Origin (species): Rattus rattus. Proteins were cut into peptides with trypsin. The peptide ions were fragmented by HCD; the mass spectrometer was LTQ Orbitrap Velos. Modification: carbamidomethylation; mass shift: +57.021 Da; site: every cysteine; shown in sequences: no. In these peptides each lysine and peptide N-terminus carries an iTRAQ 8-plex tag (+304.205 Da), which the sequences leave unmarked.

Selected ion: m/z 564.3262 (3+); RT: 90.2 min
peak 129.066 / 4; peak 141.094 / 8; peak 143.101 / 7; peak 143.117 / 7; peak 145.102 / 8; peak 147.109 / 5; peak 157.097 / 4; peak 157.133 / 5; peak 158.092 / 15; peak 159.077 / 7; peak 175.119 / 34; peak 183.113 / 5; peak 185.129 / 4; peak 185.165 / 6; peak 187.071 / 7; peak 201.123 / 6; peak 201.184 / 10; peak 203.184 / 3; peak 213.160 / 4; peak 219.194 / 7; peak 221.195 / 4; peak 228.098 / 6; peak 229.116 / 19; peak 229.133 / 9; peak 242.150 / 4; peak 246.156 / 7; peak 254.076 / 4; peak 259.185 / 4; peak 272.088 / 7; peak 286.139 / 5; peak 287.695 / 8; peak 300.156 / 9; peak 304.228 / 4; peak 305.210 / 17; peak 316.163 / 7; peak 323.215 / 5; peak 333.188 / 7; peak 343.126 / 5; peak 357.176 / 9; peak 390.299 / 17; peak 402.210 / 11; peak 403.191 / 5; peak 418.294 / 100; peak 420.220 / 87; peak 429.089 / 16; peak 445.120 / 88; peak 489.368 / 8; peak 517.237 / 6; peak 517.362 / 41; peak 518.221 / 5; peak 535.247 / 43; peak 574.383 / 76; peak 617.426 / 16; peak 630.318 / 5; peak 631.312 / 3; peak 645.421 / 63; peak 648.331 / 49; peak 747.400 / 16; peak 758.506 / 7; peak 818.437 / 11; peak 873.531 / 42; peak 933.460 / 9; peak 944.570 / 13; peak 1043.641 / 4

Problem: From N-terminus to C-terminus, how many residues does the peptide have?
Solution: 14 amino acid residues.

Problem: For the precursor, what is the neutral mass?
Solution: Taking the proton mass 1.00728 off the m/z and then multiplying by 3 gives 1689.957 Da.

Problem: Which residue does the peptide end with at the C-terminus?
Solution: Arginine [R].

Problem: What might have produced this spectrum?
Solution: LVGALDAVLDSSAR
Posterior probability: 0.99
Not ruled out: n/a

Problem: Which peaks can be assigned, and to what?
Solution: 175.119 -> y(1), 246.156 -> y(2), 333.188 -> y(3), 420.220 -> y(4), 535.247 -> y(5), 648.331 -> y(6), 747.400 -> y(7), 818.437 -> y(8), 933.460 -> y(9), 418.294 -> b(1), 517.362 -> b(2), 574.383 -> b(3), 645.421 -> b(4), 758.506 -> b(5), 873.531 -> b(6), 944.570 -> b(7), 1043.641 -> b(8), 158.092 -> y(1)-NH3, 316.163 -> y(3)-NH3, 402.210 -> y(4)-H2O, 403.191 -> y(4)-NH3, 517.237 -> y(5)-H2O, 518.221 -> y(5)-NH3, 630.318 -> y(6)-H2O, 390.299 -> a(1), 489.368 -> a(2), 617.426 -> a(4), 129.066 -> internal-GA, 157.097 -> internal-VG, 157.133 -> internal-AL-CO, 159.077 -> internal-SA, 185.129 -> internal-AL, 185.165 -> internal-VL-CO, 187.071 -> internal-DA, 201.123 -> internal-LD-CO, 213.160 -> internal-VL, 229.116 -> internal-LD, 242.150 -> internal-GAL, 286.139 -> internal-DAV, 300.156 -> internal-ALD, 357.176 -> internal-GALD, 305.210 -> tag ion, 631.312 -> y(6)-H2O isotope

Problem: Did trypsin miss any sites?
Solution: Count: 0.